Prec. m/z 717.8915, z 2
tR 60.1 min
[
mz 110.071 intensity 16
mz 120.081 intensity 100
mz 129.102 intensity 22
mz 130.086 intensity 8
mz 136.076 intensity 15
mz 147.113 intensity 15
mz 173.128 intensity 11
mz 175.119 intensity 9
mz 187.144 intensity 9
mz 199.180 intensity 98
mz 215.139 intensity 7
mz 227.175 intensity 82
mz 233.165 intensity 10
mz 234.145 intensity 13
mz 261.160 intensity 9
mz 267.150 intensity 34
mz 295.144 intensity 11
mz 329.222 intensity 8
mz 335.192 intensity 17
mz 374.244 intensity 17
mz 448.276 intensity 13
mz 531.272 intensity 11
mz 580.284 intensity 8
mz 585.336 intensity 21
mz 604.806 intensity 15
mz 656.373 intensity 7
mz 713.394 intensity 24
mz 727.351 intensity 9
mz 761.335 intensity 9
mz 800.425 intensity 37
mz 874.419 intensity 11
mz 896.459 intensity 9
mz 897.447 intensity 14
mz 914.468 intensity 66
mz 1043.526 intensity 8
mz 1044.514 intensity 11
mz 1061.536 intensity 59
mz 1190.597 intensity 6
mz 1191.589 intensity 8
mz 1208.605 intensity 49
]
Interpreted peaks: imm H = 110.071; imm F = 120.081; y1-H2O = 129.102; y1-NH3 = 130.086; y1 = 147.113; int(LT-CO) = 187.144; a2 = 199.180; int(LT) = 215.139; b2 = 227.175; int(LF-CO) = 233.165; y2 = 234.145; int(LF) = 261.160; int(FF-CO) = 267.150; int(FF) = 295.144; y3 = 335.192; b3 = 374.244; y4 = 448.276; y10++ = 531.272; y5 = 585.336; y11++ = 604.806; y6 = 656.373; y7 = 713.394; y8 = 800.425; y9-H2O = 896.459; y9-NH3 = 897.447; y9 = 914.468; y10-H2O = 1043.526; y10-NH3 = 1044.514; y10 = 1061.536; y11-H2O = 1190.597; y11-NH3 = 1191.589; y11 = 1208.605
ID: LLFFNSGAHLTSK
How sure: 99%
Explained intensity: 91%; Cleavages seen: 11 of 12; Precursor neutral mass: 1433.768 Da; Order not shown by the fragments: none

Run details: For digestion, trypsin was used. Note that the data were acquired on Orbitrap Exploris 480 with HCD fragmentation.